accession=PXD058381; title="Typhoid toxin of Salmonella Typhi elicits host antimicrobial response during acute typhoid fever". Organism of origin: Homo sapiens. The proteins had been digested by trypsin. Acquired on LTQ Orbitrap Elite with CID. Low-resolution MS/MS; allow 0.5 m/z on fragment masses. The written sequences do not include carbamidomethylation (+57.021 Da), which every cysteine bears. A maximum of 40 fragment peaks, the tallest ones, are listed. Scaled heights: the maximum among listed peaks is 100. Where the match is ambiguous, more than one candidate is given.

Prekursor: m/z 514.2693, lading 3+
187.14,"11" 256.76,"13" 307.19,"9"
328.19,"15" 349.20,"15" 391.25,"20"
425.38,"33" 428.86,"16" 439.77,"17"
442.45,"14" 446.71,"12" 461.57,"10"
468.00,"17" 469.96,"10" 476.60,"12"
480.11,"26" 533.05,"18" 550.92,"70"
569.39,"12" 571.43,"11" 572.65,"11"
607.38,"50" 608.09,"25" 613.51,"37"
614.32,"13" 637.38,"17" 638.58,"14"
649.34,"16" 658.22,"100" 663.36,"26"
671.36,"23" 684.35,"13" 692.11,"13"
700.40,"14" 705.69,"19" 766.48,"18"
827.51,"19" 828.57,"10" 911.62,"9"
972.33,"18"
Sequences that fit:
#1 (fo)-IGEIKEETTSHLR (confidence 0.85)
Molecular formula: C65H109N19O24
Monoisotopic mass: 1539.7893 Da
Precursor neutral mass: 1539.786 Da
Peaks accounted for:
256.76 y4++
328.19 b3
425.38 y3
550.92 y9++
569.39 b5
607.38 y10++
613.51 y5
614.32 y5 isotope
700.40 y12++
827.51 b7
828.57 b7 isotope